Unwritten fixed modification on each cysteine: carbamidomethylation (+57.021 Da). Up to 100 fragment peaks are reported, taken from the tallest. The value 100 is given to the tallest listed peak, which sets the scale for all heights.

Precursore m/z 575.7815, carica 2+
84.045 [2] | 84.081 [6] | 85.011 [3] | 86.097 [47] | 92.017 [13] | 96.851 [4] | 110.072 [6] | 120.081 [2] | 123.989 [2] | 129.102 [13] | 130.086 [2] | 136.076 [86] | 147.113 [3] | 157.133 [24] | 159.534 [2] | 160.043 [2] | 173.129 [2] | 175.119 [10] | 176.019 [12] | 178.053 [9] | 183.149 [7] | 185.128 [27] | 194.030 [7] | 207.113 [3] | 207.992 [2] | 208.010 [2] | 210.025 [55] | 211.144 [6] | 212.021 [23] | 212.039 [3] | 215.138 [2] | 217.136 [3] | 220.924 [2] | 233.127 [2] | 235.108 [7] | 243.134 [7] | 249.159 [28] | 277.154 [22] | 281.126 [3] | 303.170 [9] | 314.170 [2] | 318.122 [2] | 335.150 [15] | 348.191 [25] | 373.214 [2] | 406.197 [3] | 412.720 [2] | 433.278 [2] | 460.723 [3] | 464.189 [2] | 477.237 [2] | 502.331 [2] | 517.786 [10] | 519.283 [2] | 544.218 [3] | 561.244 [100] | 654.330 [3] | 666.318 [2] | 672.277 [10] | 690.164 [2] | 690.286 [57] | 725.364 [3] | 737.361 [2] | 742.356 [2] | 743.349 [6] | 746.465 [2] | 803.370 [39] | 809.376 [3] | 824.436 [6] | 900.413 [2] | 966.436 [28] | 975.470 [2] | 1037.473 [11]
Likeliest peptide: LAYLEPECR
Confidence: very strong, 99%
Theoretical neutral mass: 1149.5488 Da
Precursor mass error: -0.3 ppm
Matched intensity: 69%
Backbone bonds with an ion: 8 of 8
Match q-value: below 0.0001
Source protein: NAD-dependent epimerase/dehydratase domain-containing protein (PA4631, Q9HVG0)
Species: Pseudomonas aeruginosa
Order not fixed by the main ion series: none
Ions assigned:
immonium E-H2O 84.045
immonium L/I 86.097
immonium Y 136.076
a2+ 157.133
y1+ 175.119
b2+ 185.128
int(AY-CO) 207.113
int(LE-CO) 215.138
int(AY) 235.108
int(LE) 243.134
int(YL-CO) 249.159
int(YL) 277.154
y4++ 281.126
y2-NH3+ 318.122
y2+ 335.150
b3+ 348.191
int(YLE) 406.197
y3+ 464.189
int(AYLE) 477.237
y4-NH3+ 544.218
y4+ 561.244
y5-H2O+ 672.277
y5+ 690.286
y6+ 803.370
y7+ 966.436
y8+ 1037.473

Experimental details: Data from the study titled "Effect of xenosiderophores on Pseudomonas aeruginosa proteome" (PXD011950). The sample analysed here came from Pseudomonas aeruginosa PAO1. Conditions of this sample: strain: PAO1; material: cell lysate; medium: iron-starvation medium. The proteins were cleaved with trypsin. Instrument for these spectra: Q Exactive.